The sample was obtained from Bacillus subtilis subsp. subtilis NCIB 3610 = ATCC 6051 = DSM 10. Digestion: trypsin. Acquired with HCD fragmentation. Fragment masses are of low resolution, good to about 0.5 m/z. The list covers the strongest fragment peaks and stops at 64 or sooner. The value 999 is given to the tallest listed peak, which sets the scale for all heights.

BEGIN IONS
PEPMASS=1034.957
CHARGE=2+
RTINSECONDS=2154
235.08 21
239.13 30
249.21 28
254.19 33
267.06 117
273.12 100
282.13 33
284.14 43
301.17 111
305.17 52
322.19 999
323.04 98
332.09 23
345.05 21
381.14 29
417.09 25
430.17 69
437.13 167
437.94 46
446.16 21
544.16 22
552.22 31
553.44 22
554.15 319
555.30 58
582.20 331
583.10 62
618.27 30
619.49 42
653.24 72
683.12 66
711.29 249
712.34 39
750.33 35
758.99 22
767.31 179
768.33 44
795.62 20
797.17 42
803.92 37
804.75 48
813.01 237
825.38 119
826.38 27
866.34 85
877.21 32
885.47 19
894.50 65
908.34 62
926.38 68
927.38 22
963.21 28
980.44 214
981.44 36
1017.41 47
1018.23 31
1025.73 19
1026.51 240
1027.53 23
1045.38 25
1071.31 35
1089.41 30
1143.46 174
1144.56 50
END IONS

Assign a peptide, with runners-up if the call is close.
[Gln->pyro-Glu]-QAVYHENTYNVNTDDFR (0.99)

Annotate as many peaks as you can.
m/z 254.19: a(3)
m/z 282.13: b(3)
m/z 305.17: y(2)-NH3
m/z 322.19: y(2)
m/z 437.13: y(3)
m/z 437.94: y(3) M+1
m/z 552.22: y(4)
m/z 582.20: b(5)
m/z 583.10: b(5) M+1
m/z 653.24: y(5)
m/z 711.29: b(6)
m/z 712.34: b(6) M+1
m/z 750.33: y(6)-NH3
m/z 767.31: y(6)
m/z 768.33: y(6) M+1
m/z 813.01: y(13)++
m/z 825.38: b(7)
m/z 826.38: b(7) M+1
m/z 866.34: y(7)
m/z 894.50: y(14)++
m/z 908.34: b(8)-H2O
m/z 926.38: b(8)
m/z 927.38: b(8) M+1
m/z 980.44: y(8)
m/z 981.44: y(8) M+1
m/z 1089.41: b(9)
m/z 1143.46: y(9)
m/z 1144.56: y(9) M+1

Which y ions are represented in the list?
y2, y3, y4, y5, y6, y7, y8, y9, y13 and y14.

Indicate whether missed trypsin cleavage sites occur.
The peptide contains none.